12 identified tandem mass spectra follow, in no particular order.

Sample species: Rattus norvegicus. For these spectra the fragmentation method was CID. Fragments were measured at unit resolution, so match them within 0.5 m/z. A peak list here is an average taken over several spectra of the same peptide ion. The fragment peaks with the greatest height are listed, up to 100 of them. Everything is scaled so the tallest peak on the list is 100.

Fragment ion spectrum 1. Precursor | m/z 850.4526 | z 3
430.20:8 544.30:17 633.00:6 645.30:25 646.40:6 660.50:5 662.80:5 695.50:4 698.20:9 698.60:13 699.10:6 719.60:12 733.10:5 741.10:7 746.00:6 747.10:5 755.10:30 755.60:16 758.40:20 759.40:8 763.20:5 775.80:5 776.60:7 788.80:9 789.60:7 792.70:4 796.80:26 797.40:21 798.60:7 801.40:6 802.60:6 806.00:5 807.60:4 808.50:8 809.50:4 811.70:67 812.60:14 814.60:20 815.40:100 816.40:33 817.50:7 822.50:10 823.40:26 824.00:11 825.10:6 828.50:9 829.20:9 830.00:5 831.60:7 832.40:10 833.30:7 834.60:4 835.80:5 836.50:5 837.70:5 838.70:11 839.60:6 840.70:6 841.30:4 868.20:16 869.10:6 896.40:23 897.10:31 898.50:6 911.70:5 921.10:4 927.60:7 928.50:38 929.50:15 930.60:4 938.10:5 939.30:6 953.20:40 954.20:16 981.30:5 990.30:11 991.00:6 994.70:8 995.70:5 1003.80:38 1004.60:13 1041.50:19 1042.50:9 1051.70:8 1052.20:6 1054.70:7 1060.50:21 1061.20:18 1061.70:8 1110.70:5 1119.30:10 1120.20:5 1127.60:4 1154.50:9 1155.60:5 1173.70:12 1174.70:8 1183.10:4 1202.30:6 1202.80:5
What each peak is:
y4+ 430.20
y5+ 544.30
y6+ 645.30
y6+ isotope 646.40
b12++ 698.60
b13++ 755.10
y7+ 758.40
y7+ isotope 759.40
b7-NH3+ or y8-H2O+ 797.40
b14++ or y15++ 811.70
y8+ 815.40
y8+ isotope 816.40
b15++ 868.20
b16++ 896.40
y9+ 928.50
y9+ isotope 929.50
b17++ 953.20
y18++ 990.30
b18++ 1003.80
y10+ 1041.50
y10+ isotope 1042.50
b19++ 1060.50
y20++ 1119.30
b10+ 1127.60
b21++ 1173.70
y21++ 1183.10
Top candidate: LAKEEGWLAEHMLILGITNPEGK
Assignment confidence: 99%
Theoretical neutral mass: 2548.3359 Da
Order not shown by the fragments: L1-A2, G6-E10, H11-M12, P20-E21, G22-K23

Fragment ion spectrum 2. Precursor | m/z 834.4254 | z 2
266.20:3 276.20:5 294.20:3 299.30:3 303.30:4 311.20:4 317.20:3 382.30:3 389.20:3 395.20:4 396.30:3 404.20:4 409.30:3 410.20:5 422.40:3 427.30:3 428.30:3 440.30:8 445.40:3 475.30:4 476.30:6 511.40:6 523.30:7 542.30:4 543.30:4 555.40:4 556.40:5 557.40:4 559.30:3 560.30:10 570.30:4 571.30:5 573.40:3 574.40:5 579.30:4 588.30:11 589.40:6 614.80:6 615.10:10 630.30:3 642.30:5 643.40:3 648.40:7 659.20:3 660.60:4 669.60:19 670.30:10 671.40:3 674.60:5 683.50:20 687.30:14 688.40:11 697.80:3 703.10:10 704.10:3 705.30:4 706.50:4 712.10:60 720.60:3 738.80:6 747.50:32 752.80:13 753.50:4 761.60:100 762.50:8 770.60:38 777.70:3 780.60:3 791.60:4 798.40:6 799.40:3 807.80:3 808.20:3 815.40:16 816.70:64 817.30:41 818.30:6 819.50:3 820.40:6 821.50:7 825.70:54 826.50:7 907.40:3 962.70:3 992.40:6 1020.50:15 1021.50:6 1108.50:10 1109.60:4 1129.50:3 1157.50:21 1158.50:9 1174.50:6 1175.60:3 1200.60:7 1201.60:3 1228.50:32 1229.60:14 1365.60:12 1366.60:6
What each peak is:
y3+ 303.30
b3+ 317.20
b4+ 404.20
y4+ 440.30
y5+ 511.40
b5-H2O+ 542.30
b5+ 560.30
y6-H2O+ 630.30
y6+ 648.40
b12++ 683.50
y13++ or b13++ 712.10
b14++ or y7+ 761.60
b7+ 820.40
precursor-H2O++ 825.70
b8+ 907.40
b9+ 1020.50
b9+ isotope 1021.50
y10+ 1108.50
y10+ isotope 1109.60
a10+ 1129.50
b10+ 1157.50
b10+ isotope 1158.50
a11+ 1200.60
b11+ 1228.50
b11+ isotope 1229.60
b12+ 1365.60
b12+ isotope 1366.60
Top candidate: NMASRPYSIHAHGVK
Assignment confidence: 99%
Theoretical neutral mass: 1666.8362 Da
Order not shown by the fragments: N1-A3, P6-Y7, G13-K15

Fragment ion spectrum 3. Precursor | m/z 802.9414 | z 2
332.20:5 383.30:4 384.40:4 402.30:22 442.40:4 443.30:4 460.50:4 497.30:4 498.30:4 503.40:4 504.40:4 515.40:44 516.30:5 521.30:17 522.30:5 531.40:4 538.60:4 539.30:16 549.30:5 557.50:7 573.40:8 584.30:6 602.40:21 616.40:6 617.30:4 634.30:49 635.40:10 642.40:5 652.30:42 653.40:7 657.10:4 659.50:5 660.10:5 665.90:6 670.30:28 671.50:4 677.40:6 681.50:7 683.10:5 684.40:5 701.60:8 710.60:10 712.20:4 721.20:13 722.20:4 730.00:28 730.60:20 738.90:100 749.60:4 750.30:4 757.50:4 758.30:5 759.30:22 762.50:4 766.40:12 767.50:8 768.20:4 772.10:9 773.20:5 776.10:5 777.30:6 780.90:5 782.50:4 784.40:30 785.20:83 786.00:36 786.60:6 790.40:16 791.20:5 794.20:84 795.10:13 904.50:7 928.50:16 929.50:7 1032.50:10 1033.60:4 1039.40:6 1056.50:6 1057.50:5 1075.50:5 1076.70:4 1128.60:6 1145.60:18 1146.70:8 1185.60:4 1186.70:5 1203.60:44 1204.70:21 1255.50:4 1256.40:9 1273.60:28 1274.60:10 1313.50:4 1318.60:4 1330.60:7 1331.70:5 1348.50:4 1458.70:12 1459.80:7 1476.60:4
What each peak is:
y3+ 332.20
b4+ 402.30
a5+ 521.30
b5+ 549.30
y5+ 573.40
y10++ 602.40
b6+ 677.40
y6-NH3+ 684.40
y12++ 710.60
b13++ or y13-H2O++ 730.00
y13++ 738.90
b7+ 790.40
precursor-H2O++ 794.20
b8+ 904.50
y8+ 928.50
y8+ isotope 929.50
b9+ 1032.50
b9+ isotope 1033.60
y9+ 1056.50
b10-NH3+ 1128.60
b10+ 1145.60
b10+ isotope 1146.70
y10-H2O+ 1185.60
y10-NH3+ 1186.70
y10+ 1203.60
y10+ isotope 1204.70
b11+ 1273.60
b11+ isotope 1274.60
y11+ 1318.60
b12+ 1330.60
b12+ isotope 1331.70
b13+ 1458.70
Top candidate: KGTDFQLNQLQGKK
Assignment confidence: 99%
Theoretical neutral mass: 1603.8682 Da
Order not shown by the fragments: none

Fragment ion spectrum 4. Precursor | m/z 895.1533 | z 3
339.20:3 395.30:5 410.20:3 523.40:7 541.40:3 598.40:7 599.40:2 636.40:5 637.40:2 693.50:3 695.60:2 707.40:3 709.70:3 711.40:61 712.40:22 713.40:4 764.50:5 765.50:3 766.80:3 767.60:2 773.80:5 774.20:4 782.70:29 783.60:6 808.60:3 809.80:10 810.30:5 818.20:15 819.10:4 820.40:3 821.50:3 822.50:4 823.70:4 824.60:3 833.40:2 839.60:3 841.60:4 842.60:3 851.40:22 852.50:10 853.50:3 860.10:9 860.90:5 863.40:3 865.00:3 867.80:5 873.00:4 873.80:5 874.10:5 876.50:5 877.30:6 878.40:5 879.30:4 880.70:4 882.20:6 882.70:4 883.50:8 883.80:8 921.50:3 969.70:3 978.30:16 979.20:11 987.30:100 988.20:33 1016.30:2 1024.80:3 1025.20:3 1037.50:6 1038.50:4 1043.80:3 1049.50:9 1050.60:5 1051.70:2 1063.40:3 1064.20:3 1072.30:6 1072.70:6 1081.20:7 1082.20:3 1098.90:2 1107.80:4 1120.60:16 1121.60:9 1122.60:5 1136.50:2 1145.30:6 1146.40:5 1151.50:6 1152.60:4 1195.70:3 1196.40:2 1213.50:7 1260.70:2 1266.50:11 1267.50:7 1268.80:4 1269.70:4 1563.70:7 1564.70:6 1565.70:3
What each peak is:
b5+ 541.40
b6+ 598.40
b6+ isotope 599.40
y5+ 636.40
y5+ isotope 637.40
b7+ 711.40
b7+ isotope 712.40
y13++ 782.70
y14++ 818.20
y7-H2O+ 833.40
y7+ 851.40
y7+ isotope 852.50
b9+ 921.50
y17-H2O++ or y17-NH3++ 978.30
y17++ 987.30
y8+ 1037.50
y8+ isotope 1038.50
b10+ 1049.50
b10+ isotope 1050.60
b11+ 1120.60
b11+ isotope 1121.60
y9+ 1151.50
y9+ isotope 1152.60
b22++ 1195.70
y10+ 1266.50
y10+ isotope 1267.50
y13+ 1563.70
y13+ isotope 1564.70
Top candidate: LKEVAGIPLQAPTVDNWSQIQTFK
Assignment confidence: 99%
Theoretical neutral mass: 2682.4381 Da
Order not shown by the fragments: L1-A5, P8-L9, P12-V14, S18-Q19, I20-T22, F23-K24

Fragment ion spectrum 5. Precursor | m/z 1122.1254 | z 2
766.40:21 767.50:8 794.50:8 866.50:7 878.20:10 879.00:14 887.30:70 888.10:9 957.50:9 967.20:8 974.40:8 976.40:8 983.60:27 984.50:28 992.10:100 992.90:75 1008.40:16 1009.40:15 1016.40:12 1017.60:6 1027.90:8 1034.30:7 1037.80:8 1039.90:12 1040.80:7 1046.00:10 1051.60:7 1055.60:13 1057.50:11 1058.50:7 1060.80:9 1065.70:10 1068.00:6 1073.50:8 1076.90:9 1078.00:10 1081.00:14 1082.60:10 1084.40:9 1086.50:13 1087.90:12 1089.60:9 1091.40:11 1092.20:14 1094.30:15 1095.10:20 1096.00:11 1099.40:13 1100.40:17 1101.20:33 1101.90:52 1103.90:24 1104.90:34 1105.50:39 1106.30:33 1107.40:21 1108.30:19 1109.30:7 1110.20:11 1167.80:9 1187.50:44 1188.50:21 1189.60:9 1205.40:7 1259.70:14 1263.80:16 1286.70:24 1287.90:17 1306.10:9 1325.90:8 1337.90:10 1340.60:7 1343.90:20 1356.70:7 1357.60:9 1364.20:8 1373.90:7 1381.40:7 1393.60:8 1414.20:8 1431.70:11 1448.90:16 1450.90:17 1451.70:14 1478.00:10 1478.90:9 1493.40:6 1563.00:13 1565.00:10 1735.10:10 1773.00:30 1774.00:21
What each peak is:
y8+ 766.40
y8+ isotope 767.50
b7+ 794.50
y17++ 887.30
b8+ 957.50
y19++ 992.10
y10+ 1016.40
y10+ isotope 1017.60
y20++ 1065.70
y12+ 1187.50
y12+ isotope 1188.50
y13+ 1286.70
y14-H2O+ 1431.70
b13+ 1478.00
b13+ isotope 1478.90
y15+ 1563.00
b14+ 1565.00
b16+ 1735.10
y17+ 1773.00
y17+ isotope 1774.00
Top candidate: LFPLPLLYVGNHISGLSSTSK
Assignment confidence: 99%
Theoretical neutral mass: 2242.2362 Da
Order not shown by the fragments: P3-L4, P5-L6, G10-N11, H12-I13, G15-L16, S17-K21

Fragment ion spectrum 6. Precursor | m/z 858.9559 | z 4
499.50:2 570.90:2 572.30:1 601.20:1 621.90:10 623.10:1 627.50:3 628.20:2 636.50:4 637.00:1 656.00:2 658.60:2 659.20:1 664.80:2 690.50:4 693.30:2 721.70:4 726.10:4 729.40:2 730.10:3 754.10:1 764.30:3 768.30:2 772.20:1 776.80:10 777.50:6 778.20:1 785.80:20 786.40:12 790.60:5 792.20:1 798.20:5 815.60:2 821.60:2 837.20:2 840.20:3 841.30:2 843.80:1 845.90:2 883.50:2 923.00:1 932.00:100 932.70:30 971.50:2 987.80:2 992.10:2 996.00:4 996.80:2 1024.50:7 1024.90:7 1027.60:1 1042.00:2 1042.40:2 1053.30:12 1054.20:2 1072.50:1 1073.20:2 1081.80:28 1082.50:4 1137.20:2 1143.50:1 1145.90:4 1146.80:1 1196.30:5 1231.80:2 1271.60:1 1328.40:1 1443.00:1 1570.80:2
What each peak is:
y18+++ 621.90
b12++ 636.50
y13++ 690.50
y14++ 726.10
y23+++ 764.30
b16-H2O++ 776.80
b16++ 785.80
y18++ 932.00
b9+ 971.50
y19++ 996.00
b10+ 1042.40
y22++ 1081.80
y23++ 1145.90
Top candidate: KM(ox)LAAQAQLATQGGGQPSVEAPAAPRPTATQLTR
Assignment confidence: 90%
Theoretical neutral mass: 3431.7943 Da
Order not shown by the fragments: K1-L9, P17-E20, P22-R34

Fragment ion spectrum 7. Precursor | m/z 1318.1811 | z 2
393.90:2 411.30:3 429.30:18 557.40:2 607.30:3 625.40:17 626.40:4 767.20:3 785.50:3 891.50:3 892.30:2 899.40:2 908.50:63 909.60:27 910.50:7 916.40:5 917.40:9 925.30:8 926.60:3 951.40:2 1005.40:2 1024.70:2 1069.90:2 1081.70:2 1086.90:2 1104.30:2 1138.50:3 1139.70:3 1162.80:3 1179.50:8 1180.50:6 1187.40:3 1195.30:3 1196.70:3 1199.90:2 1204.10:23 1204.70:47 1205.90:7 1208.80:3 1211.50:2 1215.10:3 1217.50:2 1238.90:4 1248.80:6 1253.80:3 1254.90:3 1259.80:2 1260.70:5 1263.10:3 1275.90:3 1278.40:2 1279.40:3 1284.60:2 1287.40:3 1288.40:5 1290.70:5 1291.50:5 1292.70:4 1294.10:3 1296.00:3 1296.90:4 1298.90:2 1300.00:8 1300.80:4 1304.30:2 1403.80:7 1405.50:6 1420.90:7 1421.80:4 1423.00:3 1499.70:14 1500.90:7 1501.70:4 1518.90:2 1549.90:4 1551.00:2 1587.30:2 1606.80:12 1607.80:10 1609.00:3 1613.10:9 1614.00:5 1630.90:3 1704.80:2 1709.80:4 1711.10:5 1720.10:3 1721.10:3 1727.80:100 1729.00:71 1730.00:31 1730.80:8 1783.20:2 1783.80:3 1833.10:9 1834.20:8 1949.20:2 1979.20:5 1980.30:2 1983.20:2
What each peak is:
y4-H2O+ 411.30
y4+ 429.30
y6-H2O+ 607.30
y6+ 625.40
y6+ isotope 626.40
b7-H2O+ 785.50
y8-NH3+ 891.50
b8-NH3+ 899.40
y8+ 908.50
y8+ isotope 909.60
b8+ 916.40
y16++ 917.40
y19++ 1081.70
y10+ 1179.50
y10+ isotope 1180.50
y21++ 1204.10
y11-NH3+ 1290.70
y12-NH3+ 1403.80
y12+ 1420.90
y12+ isotope 1421.80
y13+ 1549.90
y13+ isotope 1551.00
y14+ 1606.80
y14+ isotope 1607.80
b14+ 1613.10
b14+ isotope 1614.00
b15-H2O+ 1709.80
b15+ 1727.80
b15+ isotope 1729.00
y16+ 1833.10
y16+ isotope 1834.20
Top candidate: IDMNLTDLLGELQRDPWPVPQGK
Assignment confidence: 99%
Theoretical neutral mass: 2634.3476 Da
Order not shown by the fragments: I1-D2, M3-N4, L5-D7, L12-Q13, P16-W17, P18-V19, P20-K23

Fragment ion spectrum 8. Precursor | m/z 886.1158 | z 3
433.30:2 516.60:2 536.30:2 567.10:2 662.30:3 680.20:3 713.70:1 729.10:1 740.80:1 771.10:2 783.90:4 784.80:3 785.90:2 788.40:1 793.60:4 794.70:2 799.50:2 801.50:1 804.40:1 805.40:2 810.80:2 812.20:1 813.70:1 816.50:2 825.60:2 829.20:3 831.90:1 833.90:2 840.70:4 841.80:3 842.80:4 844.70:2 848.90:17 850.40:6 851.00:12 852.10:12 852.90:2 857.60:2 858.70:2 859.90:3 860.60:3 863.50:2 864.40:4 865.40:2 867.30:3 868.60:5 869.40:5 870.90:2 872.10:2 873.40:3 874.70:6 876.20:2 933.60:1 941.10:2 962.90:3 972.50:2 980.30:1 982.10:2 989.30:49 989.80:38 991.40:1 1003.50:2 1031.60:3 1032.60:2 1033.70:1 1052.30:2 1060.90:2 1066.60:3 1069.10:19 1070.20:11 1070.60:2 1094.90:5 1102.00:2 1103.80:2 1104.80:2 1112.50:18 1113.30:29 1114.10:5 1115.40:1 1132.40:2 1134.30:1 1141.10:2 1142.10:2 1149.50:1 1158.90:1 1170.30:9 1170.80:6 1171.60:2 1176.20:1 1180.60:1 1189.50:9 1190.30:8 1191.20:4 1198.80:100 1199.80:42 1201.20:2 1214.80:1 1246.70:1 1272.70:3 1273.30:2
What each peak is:
b6-H2O+ 662.30
b6+ 680.20
y13++ 783.90
y14++ 840.70
y22+++ 848.90
y17++ 989.30
y8+ 1031.60
y8+ isotope 1032.60
y18++ 1069.10
y19++ 1112.50
y20++ 1170.30
y21-H2O++ 1189.50
y21++ 1198.80
Top candidate: LFGDSC(cam)PVTLSSFLTPERLPYEK
Assignment confidence: 99%
Theoretical neutral mass: 2655.3254 Da
Order not shown by the fragments: P7-T9, S11-T15, P16-K23

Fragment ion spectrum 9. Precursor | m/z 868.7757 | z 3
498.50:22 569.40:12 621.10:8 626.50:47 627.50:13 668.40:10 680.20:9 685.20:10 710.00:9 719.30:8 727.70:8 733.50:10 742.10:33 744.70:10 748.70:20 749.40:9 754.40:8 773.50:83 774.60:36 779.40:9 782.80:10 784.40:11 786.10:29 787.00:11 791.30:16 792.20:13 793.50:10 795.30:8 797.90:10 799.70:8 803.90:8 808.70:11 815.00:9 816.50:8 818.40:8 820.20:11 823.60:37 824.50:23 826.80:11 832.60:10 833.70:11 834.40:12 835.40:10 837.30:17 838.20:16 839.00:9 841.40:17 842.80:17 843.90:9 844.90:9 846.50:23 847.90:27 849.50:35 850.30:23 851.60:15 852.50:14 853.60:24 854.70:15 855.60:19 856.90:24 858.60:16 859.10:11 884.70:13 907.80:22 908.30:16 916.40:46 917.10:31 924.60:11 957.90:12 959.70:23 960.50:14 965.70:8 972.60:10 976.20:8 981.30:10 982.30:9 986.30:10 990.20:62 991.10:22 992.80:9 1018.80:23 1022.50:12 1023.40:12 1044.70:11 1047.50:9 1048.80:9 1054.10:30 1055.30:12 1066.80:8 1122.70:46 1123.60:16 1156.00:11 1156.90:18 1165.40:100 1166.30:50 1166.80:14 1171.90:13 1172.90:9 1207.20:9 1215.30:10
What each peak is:
y4+ 498.50
y5+ 569.40
b12++ 621.10
y6+ 626.50
y6+ isotope 627.50
b14++ 742.10
y7+ 773.50
y7+ isotope 774.60
b8+ 816.50
b15++ 823.60
y8-NH3+ 855.60
b17++ 916.40
y9+ 959.70
b18++ 990.20
b19++ 1018.80
b20++ 1054.10
y10+ 1122.70
y10+ isotope 1123.60
y22++ 1165.40
Top candidate: M(ox)KPSTVVGDHGDEIYSVFGAPILR
Assignment confidence: 99%
Theoretical neutral mass: 2603.3054 Da
Order not shown by the fragments: M1-K2, P3-G8, D9-D12, E13-I14, S16-V17, P21-R24

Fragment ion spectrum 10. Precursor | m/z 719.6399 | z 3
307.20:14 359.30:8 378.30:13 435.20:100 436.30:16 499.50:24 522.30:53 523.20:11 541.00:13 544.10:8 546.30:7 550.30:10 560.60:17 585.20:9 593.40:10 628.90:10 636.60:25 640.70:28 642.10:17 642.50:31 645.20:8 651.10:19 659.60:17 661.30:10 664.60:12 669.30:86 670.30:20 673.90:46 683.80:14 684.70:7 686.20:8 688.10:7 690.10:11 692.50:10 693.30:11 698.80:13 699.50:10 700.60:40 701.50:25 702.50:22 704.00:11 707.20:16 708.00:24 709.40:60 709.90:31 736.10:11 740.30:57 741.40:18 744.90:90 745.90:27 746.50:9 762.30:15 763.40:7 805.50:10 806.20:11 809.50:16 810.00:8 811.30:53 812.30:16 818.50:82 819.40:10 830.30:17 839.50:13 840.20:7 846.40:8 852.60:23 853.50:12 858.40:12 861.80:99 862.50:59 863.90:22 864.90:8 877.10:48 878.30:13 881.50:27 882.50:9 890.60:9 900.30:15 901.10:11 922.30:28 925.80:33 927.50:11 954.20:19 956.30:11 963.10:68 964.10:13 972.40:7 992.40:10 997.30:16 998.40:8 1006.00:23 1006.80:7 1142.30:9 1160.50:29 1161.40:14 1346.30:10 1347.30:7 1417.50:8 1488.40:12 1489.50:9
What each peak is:
y2+ 307.20
y3+ 378.30
y4+ 435.20
y4+ isotope 436.30
y9++ 499.50
y5+ 522.30
y5+ isotope 523.20
b5+ 546.30
y11++ 640.70
b6+ 661.30
y6+ 669.30
y6+ isotope 670.30
b11++ 673.90
y12++ 698.80
b12++ 709.40
y7+ 740.30
y7+ isotope 741.40
b13++ 744.90
b7+ 762.30
b7+ isotope 763.40
b14-H2O++ 809.50
y8+ 811.30
y8+ isotope 812.30
b14++ 818.50
b15++ 861.80
y15++ 863.90
b16-H2O++ 881.50
b16++ 890.60
b17++ 925.80
y17++ 963.10
b18++ 1006.00
b10+ 1160.50
b10+ isotope 1161.40
b12+ 1417.50
Top candidate: MTPTDDTDPWWAAFSGAC(cam)K
Assignment confidence: 99%
Theoretical neutral mass: 2155.8979 Da
Order not shown by the fragments: M1-T2, P3-T4, P9-W10

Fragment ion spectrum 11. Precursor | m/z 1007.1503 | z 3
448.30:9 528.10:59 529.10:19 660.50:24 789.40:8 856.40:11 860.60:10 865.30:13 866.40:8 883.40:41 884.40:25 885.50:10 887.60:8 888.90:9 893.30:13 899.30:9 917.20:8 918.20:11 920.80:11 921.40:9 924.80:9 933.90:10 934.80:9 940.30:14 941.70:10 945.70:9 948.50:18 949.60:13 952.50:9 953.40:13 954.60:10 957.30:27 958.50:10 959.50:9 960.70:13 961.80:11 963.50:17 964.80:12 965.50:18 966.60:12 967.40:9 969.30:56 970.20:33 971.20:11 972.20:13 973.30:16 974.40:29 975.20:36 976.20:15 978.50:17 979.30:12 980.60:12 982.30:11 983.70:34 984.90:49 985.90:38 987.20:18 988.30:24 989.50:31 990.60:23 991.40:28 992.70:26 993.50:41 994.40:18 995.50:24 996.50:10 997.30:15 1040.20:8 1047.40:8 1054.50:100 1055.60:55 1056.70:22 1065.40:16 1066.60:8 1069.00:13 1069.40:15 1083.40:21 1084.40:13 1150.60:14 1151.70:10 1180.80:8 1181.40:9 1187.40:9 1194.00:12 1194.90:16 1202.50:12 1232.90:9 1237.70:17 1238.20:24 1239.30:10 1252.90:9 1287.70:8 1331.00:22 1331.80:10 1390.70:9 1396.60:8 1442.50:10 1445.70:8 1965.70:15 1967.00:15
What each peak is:
y3+ 448.30
b4-H2O+ or y9++ 528.10
b14++ 789.40
y16++ 856.40
y7+ 860.60
b7-H2O+ 865.30
b7-H2O+ isotope 866.40
b7+ or b16++ 883.40
y24+++ 887.60
y17++ 920.80
y8+ 957.30
y18++ 969.30
b18++ 983.70
y9+ 1054.50
y9+ isotope 1055.60
b9-H2O+ 1065.40
b9-H2O+ isotope 1066.60
y20++ 1069.40
b9+ 1083.40
b9+ isotope 1084.40
y21++ or y10-NH3+ 1150.60
b22++ 1180.80
y22++ 1194.00
y23++ 1237.70
y24++ 1331.00
y25++ 1396.60
b18+ 1965.70
Top candidate: MPMWSSYTVPKPGDTSSLPPTVPDC(cam)LR
Assignment confidence: 99%
Theoretical neutral mass: 3018.4289 Da
Order not shown by the fragments: M1-P2, S6-Y7, T8-V9, P12-D14, T15-L18, T21-V22, P23-D24, C25-R27

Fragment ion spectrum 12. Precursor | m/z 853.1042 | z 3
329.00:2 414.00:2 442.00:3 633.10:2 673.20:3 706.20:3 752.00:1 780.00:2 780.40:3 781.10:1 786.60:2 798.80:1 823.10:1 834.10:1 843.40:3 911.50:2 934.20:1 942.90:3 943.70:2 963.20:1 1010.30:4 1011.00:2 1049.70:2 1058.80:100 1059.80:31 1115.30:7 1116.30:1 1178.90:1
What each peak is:
b4+ 442.00
y5+ 673.20
y21+++ 706.20
y7+ 843.40
b20++ 942.90
y20++ 1010.30
y21++ 1058.80
y22++ 1115.30
Top candidate: LSQLPPTSSHMGGPPAGVGLPWSQR
Assignment confidence: 90%
Theoretical neutral mass: 2556.2907 Da
Order not shown by the fragments: L1-Q3, P6-V18, G19-L20, P21-R25